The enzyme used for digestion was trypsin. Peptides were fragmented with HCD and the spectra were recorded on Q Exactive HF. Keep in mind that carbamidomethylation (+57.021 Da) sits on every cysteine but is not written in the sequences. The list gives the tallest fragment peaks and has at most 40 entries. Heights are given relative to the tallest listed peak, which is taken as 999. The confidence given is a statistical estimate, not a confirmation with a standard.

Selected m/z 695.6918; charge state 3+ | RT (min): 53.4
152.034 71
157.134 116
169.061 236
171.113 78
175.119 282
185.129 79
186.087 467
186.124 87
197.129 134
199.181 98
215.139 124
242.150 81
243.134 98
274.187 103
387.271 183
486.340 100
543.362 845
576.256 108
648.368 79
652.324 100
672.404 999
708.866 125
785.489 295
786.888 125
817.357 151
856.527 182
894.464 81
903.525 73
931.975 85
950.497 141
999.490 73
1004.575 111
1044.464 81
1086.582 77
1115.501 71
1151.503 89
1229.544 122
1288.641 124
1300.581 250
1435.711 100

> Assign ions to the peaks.
y1 +R 175.119, y2 +V 274.187, y3 +L 387.271, y4 +V 486.340, y5 +G 543.362, y6 +E 672.404, y7 +L 785.489, y8 +A 856.527, y10 +N[Deamidated]D 1086.582, y12 +SD 1288.641, y13 +F 1435.711, y14^2 +H 786.888, y17^2 +LTI 950.497, b2 +GQ 186.087, b9 999.490, b11 +N[Deamidated]D 1229.544, b12 +A 1300.581, b2-17 169.061, internal AL-28 157.134, internal AL 185.129, internal LT-18 197.129, internal LT 215.139, internal QL 242.150, internal LE 243.134

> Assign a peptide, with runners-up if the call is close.
  GQLTIHFSDN[Deamidated]DALEGVLVR [0.95]

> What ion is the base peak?
The ion y6 accounts for m/z 672.404: the last 6 residues (EGVLVR), charge 1+.